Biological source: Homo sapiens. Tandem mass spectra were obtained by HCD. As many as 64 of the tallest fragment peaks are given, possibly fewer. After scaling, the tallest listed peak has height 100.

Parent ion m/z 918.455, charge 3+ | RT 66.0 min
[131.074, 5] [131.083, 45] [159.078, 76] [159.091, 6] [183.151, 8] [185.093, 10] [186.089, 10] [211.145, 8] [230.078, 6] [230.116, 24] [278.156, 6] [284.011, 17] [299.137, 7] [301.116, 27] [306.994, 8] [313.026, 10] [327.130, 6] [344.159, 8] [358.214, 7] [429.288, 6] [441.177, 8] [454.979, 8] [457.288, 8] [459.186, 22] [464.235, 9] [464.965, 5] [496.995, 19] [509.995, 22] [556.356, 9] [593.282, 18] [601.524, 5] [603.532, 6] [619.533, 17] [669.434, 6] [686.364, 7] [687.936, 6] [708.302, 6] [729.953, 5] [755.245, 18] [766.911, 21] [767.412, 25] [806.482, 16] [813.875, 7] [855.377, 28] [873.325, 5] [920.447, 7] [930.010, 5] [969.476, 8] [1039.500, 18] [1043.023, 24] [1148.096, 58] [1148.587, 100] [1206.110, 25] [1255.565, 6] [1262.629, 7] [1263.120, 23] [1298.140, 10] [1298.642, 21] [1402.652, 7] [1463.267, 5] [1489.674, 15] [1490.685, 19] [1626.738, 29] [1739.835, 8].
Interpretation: SAANDPIFVVLHSFTDAIFDEWMK
Confidence in the match: 99%
Not ruled out: none found
Molecular formula: C128H185N29O37S
Neutral mass: 2752.343 Da
Ion assignments:
159.08  b2
1148.10  y19++
131.08  a2
1626.74  y13
855.38  y6
301.12  int AND
230.12  b3
1043.02  y17++
459.19  b5
1298.64  y22++ isotope
1490.69  y12 isotope
593.28  y4
1039.50  y8
1489.67  y12
1298.14  y22++
186.09  int AN
556.36  int PIFVV
464.24  y3
211.15  int PI
1739.84  y14
457.29  int PIFV
969.48  y16++
441.18  b5-H2O
344.16  b4
183.15  int PI-CO
1402.65  y11
1262.63  y21++
813.88  y13++
358.21  int PIF
230.08  int ND
708.30  y5
1255.57  y10
159.09  immonium W
278.16  y2
327.13  b4-NH3
669.43  int PIFVVL